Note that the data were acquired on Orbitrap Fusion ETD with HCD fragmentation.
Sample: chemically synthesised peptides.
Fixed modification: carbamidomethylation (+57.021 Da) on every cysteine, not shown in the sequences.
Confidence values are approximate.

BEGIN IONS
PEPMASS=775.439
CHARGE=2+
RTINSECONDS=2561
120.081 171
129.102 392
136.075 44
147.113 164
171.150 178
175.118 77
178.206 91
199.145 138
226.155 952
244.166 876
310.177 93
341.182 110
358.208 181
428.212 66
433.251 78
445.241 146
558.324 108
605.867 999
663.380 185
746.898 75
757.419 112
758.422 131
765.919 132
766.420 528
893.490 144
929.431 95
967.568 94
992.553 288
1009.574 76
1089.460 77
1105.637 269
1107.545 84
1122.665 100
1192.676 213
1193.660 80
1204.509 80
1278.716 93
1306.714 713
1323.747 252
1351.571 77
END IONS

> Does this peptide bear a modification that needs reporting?
Yes, cyclisation to pyroglutamate on the N-terminus.

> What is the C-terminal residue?
The residue is lysine (K).

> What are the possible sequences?
[Gln->pyro-Glu]-QLDGIRNIVLSNPK, secure

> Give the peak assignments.
- 147.113: y1
- 244.166: y2
- 358.208: y3
- 445.241: y4
- 558.324: y5
- 605.867: y11^2
- 663.380: y12^2
- 893.490: b8
- 992.553: b9
- 1105.637: b10
- 1192.676: b11
- 1306.714: b12
- 129.102: y1-18
- 226.155: y2-18
- 341.182: y3-17
- 428.212: y4-17
- 1278.716: a12
- 1193.660: b11 M+1

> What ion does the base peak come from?
The ion y11^2 gives the peak at m/z 605.867; it corresponds to the last 11 residues (GIRNIVLSNPK), charge 2+.

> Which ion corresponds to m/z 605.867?
The signal at m/z 605.867 corresponds to y11^2, namely the last 11 residues (GIRNIVLSNPK), charge 2+.

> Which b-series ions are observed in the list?
b8, b9, b10, b11 and b12.

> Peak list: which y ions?
y1, y2, y3, y4, y5, y11 and y12.